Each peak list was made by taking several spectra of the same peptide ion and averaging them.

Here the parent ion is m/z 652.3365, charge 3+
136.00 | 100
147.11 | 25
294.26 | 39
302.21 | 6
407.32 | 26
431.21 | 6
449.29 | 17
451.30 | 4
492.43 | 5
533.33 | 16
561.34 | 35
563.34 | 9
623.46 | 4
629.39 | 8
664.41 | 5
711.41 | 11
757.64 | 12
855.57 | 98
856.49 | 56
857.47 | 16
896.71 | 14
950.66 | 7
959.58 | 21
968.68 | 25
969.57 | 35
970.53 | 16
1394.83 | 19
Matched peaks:
- 147.11: y1 +K
- 294.26: y2 +F
- 407.32: y3 +L
- 855.57: y7
- 968.68: y8 +L
- 1394.83: y12
- 896.71: y15++ +PYH
- 561.34: b4
- 950.66: y8-H2O
- 757.64: y13-H2O++
- 969.57: b8-H2O
- 533.33: a4
- 959.58: a8
- 136.00: Y immonium
- 856.49: y7 isotope
- 970.53: b8-H2O isotope
Call: YPYHPESLLTFAELFK
Estimated probability: 0.90
Competing matches: none
PTMs: none
Formula: C96H135N19O25
Share of listed intensity explained: 86%
Backbone bonds with an ion: 7 of 15

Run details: This sample is of Zea mays origin. Ions fragmented via HCD. MS2 resolution: low (0.5 m/z tolerance).